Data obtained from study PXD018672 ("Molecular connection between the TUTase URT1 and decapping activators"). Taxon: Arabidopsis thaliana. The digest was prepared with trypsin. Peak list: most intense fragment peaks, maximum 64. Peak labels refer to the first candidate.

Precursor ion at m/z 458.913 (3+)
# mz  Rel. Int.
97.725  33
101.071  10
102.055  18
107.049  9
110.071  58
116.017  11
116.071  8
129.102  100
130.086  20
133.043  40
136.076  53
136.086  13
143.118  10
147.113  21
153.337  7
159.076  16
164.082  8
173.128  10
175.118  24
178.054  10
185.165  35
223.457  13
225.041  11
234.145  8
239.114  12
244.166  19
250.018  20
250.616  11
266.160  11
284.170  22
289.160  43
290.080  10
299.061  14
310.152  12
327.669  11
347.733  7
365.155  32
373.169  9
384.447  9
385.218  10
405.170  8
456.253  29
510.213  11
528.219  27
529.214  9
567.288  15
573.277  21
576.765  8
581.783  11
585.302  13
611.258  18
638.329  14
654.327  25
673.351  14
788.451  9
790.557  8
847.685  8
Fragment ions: 175.118 -> y1 +R | 289.160 -> y2 +N | 654.327 -> y5 +HID | 327.669 -> y5²⁺ | 581.783 -> y9²⁺ | 638.329 -> y10²⁺ +L | 573.277 -> y9-NH3²⁺ | 185.165 -> a2 | 101.071 -> imm(Q) | 110.071 -> imm(H)
Putative peptide: VLQDKHHIDNR, very strong
Molecular formula: C58H95N21O18; Cleavages seen: 5 of 10; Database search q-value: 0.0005; Neutral mass: 1373.717 Da; Residues whose order the peaks leave open: Q3-H6, H7-D9